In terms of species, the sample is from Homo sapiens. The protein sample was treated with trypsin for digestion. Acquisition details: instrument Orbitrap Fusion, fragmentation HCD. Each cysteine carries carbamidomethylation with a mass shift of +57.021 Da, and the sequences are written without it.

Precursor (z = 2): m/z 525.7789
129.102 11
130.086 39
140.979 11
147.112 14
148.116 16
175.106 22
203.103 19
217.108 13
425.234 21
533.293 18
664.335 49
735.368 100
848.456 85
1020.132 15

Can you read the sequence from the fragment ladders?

Charge 2+ and m/z 525.7789 put the neutral mass of the precursor at 1049.543 Da.

y series, reading in from the C-terminus, initial value water plus a proton (19.018):
y1 147.112: +128.094 = K
y? 533.293: +386.181 = a stretch that the mass alone does not identify
y? 664.335: +131.042 = M
y? 735.368: +71.033 = A
y? 848.456: +113.088 = L/I
Remainder from the last y ion to MH+: 202.09 = maybe A + M, or T + T; order not shown

Together the steps give <gap 202.09>LAM<gap 386.181>K, with each open stretch written as its mass. Mass does not tell L from I, so L stands for either.

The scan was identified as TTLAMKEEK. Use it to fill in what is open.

TT weighs 202.095, for the gap of 202.09.
KEE weighs 386.180, for the gap of 386.181.
The peptide's calculated mass is 1049.543 Da.

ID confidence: almost certain
Matched peaks: 129.102 [y1-18] | 130.086 [y1-17] | 147.112 [y1] | 175.106 [a2] | 203.103 [b2] | 533.293 [y4] | 664.335 [y5] | 735.368 [y6] | 848.456 [y7]